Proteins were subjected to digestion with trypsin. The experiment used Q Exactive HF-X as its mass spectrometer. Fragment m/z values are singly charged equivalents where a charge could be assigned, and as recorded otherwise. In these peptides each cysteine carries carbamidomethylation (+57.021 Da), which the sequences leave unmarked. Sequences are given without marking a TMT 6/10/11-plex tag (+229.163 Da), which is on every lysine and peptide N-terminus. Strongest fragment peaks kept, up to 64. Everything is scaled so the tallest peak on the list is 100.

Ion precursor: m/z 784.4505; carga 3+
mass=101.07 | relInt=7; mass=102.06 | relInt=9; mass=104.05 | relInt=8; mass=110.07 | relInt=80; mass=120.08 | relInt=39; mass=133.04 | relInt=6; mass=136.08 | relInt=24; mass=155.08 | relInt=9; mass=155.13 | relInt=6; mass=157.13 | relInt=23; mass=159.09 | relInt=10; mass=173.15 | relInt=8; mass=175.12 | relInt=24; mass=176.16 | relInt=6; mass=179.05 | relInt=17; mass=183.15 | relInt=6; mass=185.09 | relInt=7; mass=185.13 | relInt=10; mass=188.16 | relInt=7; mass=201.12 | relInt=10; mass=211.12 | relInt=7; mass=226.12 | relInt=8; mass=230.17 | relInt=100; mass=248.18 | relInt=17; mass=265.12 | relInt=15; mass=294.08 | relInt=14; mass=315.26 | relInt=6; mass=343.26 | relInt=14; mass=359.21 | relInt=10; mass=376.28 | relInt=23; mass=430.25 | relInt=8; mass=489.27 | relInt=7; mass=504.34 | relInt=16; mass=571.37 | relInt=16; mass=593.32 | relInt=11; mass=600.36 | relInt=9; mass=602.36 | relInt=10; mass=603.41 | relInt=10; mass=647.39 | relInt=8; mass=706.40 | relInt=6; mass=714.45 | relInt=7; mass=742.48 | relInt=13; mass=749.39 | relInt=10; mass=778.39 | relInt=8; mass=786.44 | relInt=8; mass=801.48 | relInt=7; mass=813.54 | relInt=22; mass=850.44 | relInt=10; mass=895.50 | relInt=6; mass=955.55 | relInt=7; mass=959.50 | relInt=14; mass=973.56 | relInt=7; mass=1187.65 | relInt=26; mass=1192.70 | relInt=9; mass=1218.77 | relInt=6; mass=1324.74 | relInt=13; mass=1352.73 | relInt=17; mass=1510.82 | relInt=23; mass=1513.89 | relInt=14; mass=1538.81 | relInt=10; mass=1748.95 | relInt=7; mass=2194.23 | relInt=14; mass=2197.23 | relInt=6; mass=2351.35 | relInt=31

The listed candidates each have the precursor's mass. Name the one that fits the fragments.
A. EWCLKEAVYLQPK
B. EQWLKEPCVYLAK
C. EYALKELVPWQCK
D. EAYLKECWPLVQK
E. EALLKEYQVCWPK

Choice D, EAYLKECWPLVQK. Matched ions (b and y): 2 for A, 3 for B, 6 for C, 12 for D and 3 for E.

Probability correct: 99%
Interpreted peaks: 101.07 [Q immonium], 102.06 [E immonium], 133.04 [C(cam) immonium], 136.08 [Y immonium], 159.09 [W immonium], 230.17 [tag ion], 359.21 [b1], 376.28 [y1], 430.25 [b2], 504.34 [y2], 593.32 [b3], 603.41 [y3], 706.40 [b4], 813.54 [y5], 1192.70 [b6], 1324.74 [a7], 1352.73 [b7], 1510.82 [a8], 1538.81 [b8], 1748.95 [b10], 2351.35 [precursor]